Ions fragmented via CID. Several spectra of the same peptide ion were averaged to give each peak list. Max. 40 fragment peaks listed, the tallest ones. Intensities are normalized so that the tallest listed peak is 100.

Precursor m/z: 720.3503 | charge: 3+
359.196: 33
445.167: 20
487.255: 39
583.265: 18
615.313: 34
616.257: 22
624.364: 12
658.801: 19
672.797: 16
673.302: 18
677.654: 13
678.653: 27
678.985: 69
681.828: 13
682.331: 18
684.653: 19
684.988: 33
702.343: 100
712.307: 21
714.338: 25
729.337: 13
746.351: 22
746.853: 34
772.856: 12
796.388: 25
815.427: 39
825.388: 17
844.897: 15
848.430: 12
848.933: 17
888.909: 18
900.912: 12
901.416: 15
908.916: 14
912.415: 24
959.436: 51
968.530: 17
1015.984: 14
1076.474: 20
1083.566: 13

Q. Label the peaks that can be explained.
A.
m/z 359.196: y3
m/z 487.255: y4
m/z 615.313: y5
m/z 616.257: b12(2+)
m/z 672.797: b13(2+)
m/z 673.302: b13(2+) M+1
m/z 677.654: y18(3+)
m/z 702.343: y6
m/z 714.338: prec-H2O(3+)
m/z 729.337: b14(2+)
m/z 772.856: b15(2+)
m/z 815.427: y7
m/z 900.912: b17(2+)
m/z 901.416: b17(2+) M+1
m/z 908.916: y16(2+)
m/z 959.436: y17(2+)
m/z 1015.984: y18(2+)

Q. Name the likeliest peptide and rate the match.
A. GALTEDTHGFSDLLSQQPSR [firm]